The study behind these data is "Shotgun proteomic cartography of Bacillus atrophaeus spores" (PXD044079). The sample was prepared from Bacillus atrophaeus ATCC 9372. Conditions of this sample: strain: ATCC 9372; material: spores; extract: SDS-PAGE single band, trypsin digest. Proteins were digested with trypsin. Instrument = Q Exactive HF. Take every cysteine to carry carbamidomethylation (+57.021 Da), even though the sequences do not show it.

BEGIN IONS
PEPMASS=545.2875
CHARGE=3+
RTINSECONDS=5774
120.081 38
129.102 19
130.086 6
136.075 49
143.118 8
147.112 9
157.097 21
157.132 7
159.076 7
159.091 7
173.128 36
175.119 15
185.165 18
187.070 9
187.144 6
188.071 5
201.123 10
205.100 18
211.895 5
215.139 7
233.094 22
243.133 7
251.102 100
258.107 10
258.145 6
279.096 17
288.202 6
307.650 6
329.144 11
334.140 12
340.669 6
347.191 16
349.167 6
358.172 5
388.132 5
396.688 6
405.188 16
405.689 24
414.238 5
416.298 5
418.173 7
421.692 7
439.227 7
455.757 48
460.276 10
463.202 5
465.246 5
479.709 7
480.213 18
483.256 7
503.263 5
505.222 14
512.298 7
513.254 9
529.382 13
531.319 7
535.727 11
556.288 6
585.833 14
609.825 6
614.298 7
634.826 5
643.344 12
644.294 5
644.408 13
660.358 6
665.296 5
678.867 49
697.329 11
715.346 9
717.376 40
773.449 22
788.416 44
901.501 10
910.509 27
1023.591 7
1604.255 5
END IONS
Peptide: TMAGGITTIAGEAIAEK - 0.99
Chemical formula: C69H120N18O25S; Theoretical neutral mass: 1632.8393 Da; Explained intensity: 25%; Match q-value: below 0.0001; Organism: Bacillus atrophaeus; Measured neutral mass: 1632.841 Da; Order not fixed by the main ion series: T1-M2, A3-G5, I6-T8, A15-E16
Annotated peaks: y1 (147.112) | y3 (347.191) | y4 (460.276) | y5 (531.319) | y6 (660.358) | y7 (717.376) | y8 (788.416) | y9 (901.501) | b2 (233.094) | b5 (418.173) | y1-H2O (129.102) | y1-NH3 (130.086) | y2-H2O (258.145) | b6-H2O (513.254) | b7-H2O (614.298) | b8-H2O (715.346) | a2 (205.100) | int AGE (258.107) | int AGEA (329.144)
Probable co-eluting peptide: DYADFLHEDLKIR [z=3] - y1 (175.119) | b2 (279.096) | y2 (288.202) | y3 (416.298) | y4 (529.382) | y5 (644.408) | y6 (773.449) | y7 (910.509) | y8 (1023.591)